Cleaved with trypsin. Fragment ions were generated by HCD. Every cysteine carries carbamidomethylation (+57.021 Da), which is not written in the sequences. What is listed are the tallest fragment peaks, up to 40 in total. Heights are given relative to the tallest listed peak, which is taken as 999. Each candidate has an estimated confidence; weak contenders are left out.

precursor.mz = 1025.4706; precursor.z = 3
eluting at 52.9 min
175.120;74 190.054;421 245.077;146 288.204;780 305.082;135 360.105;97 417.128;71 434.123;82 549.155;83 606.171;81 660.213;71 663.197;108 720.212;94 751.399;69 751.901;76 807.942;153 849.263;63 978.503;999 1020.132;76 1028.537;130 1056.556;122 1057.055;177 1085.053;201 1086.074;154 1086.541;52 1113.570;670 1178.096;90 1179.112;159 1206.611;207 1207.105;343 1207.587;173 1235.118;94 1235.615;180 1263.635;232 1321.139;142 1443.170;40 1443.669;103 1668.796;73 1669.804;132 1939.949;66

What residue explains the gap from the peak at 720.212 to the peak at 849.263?
A residue mass of 129.043, that of glutamate (E), matches the observed gap of 129.051.

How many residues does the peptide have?
The peptide has 28 residues.

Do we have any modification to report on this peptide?
Yes, the peptide carries acetylation on the N-terminus and oxidation on M1.

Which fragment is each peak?
y1	175.120
y2	288.204
y12++	751.399
y13++	807.942
y16++	978.503
y18++	1056.556
y19++	1085.053
y20++	1113.570
y21++	1178.096
y22++	1206.611
y23++	1235.118
y24++	1263.635
y25++	1321.139
y27++	1443.170
b1	190.054
b2	305.082
b3	434.123
b4	549.155
b5	606.171
b6	663.197
b7	720.212
b8	849.263
DE internal	245.077
DED internal	360.105
DEDG internal	417.128
y12++ M+1	751.901
y18++ M+1	1057.055
y22++ M+1	1207.105
y23++ M+1	1235.615
y27++ M+1	1443.669

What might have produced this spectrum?
[Acetyl]-M[Oxidation]DEDGGGEGGGVPEDLSLEEREELLDIR (0.99)

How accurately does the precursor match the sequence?
The calculated m/z equals 1025.4629; accordingly, the error equals +7.5 ppm.

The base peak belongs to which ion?
m/z 978.503 is labelled y16++, which refers to the last 16 residues (PEDLSLEEREELLDIR), charge 2+.

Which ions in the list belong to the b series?
b1, b2, b3, b4, b5, b6, b7 and b8.